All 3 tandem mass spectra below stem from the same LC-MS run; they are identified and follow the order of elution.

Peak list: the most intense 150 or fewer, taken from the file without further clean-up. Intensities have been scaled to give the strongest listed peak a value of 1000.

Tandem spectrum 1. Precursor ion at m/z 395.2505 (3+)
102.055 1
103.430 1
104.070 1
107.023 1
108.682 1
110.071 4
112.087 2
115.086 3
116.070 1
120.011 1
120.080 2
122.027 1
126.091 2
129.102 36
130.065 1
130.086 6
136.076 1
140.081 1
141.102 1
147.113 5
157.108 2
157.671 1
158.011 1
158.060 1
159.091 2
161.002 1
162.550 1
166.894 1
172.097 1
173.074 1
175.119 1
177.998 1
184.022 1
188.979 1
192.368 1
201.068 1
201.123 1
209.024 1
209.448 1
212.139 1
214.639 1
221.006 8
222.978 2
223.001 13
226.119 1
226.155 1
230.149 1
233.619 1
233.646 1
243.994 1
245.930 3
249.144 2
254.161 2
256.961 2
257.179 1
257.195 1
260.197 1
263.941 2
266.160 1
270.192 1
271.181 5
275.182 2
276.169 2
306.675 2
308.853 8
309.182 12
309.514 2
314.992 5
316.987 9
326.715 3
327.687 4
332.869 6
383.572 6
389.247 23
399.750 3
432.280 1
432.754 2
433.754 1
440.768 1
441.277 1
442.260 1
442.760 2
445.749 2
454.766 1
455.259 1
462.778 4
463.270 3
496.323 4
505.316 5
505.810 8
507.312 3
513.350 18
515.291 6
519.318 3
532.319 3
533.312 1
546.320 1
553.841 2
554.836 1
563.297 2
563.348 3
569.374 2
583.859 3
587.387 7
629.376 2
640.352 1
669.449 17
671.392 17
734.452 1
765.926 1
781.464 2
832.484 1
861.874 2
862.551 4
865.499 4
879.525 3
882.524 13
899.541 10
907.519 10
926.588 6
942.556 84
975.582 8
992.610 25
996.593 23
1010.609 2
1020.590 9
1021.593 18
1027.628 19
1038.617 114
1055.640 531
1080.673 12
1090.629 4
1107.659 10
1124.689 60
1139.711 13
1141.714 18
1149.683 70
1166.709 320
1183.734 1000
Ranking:
1. RTKERPRLK	probable
Chemical formula: C50H94N20O13
Protein: Telomerase-binding protein EST1A (SMG6, Q86US8)
Matched peaks: 102.055 is E immonium, 112.087 is R-NH3 immonium, 129.102 is y1-H2O, 130.086 is y1-NH3, 147.113 is y1, 249.144 is b4-H2O^2, 257.179 is y4^2, 260.197 is y2, 326.715 is y5-NH3^2, 327.687 is b5-NH3^2, 389.247 is precursor-H2O^3, 399.750 is y6^2, 462.778 is b7^2, 496.323 is y4-NH3, 505.316 is y8-H2O^2, 505.810 is y8-NH3^2, 513.350 is y4, 515.291 is b4, 519.318 is b8^2, 669.449 is y5, 671.392 is b5, 781.464 is y6-NH3, 907.519 is b7-NH3, 926.588 is y7, 1010.609 is y8-NH3, 1020.590 is b8-NH3, 1027.628 is y8, 1183.734 is precursor

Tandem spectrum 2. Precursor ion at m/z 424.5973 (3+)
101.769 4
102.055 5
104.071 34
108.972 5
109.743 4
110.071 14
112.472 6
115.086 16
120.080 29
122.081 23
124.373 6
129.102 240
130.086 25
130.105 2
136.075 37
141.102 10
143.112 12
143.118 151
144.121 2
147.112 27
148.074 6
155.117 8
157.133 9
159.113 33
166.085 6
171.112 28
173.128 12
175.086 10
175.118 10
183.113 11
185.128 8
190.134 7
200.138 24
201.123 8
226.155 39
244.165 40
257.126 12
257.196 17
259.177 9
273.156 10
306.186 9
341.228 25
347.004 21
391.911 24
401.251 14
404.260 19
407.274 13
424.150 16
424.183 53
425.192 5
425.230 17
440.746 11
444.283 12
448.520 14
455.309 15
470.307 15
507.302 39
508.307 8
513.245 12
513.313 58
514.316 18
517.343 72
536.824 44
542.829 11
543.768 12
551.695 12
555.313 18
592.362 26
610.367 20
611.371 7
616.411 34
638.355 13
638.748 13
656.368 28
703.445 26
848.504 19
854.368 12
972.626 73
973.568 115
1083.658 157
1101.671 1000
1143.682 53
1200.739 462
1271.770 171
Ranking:
1. AVERLSVLRTK	secure
Chemical formula: C55H102N18O16
Protein: UBX domain-containing protein 6 (UBXN6, Q9BZV1)
Matched peaks: 102.055 is E immonium, 129.102 is y1-H2O, 130.086 is y1-NH3, 130.105 is y1-H2O M+1, 143.118 is a2, 144.121 is a2 M+1, 147.112 is y1, 171.112 is b2, 173.128 is internal LS-CO, 183.113 is internal LS-H2O, 201.123 is internal LS, 259.177 is y4^2, 404.260 is y3, 470.307 is internal VLRT, 517.343 is y4, 542.829 is y9-NH3^2, 592.362 is y10-NH3^2, 616.411 is y5, 638.355 is b6-H2O, 656.368 is b6, 703.445 is y6, 972.626 is y8, 1083.658 is y9-H2O, 1101.671 is y9, 1200.739 is y10, 1271.770 is precursor

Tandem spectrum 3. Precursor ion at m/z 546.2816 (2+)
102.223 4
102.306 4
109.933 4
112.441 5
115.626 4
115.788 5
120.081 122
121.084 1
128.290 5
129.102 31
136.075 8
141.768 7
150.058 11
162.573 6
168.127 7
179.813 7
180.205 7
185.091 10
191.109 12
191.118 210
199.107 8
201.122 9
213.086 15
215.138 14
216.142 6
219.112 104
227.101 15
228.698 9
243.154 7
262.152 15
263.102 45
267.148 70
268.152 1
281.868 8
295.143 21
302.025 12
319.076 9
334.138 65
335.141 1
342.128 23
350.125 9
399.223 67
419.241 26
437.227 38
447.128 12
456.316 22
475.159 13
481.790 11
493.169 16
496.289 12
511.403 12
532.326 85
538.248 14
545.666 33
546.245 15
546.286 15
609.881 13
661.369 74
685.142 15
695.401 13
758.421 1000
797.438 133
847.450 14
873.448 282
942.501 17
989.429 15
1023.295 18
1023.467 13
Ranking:
1. AFDPELRIM	secure
Chemical formula: C49H78N12O14S
Protein: Lethal(2) giant larvae protein homolog 1 (LLGL1, Q15334)
Matched peaks: 120.081 is F immonium, 121.084 is F immonium M+1, 150.058 is y1, 185.091 is internal DP-CO, 191.118 is a2, 199.107 is internal PE-CO, 213.086 is internal DP, 219.112 is b2, 227.101 is internal PE, 263.102 is internal FD, 334.138 is b3, 335.141 is b3 M+1, 342.128 is internal DPE, 419.241 is y3, 437.227 is y7^2, 496.289 is internal PELR, 532.326 is y4, 661.369 is y5, 758.421 is y6, 873.448 is y7, 942.501 is b8

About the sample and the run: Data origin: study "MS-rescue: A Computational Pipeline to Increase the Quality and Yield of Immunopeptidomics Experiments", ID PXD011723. Sample: Homo sapiens. Recorded for this sample: strain: Jurkat; material: cells; health: T-cell acute lymphoblastic leukemia; treatment: lysis with Triton X-100; dose: 0.113% (w/v); detergent concentration: high relative to critical micelle concentration; extract: HLA class I immunoprecipitation (W6/32); fraction: pooled odd fractions. Measurement was carried out with no protease digestion. Which instrument? Orbitrap Fusion Lumos.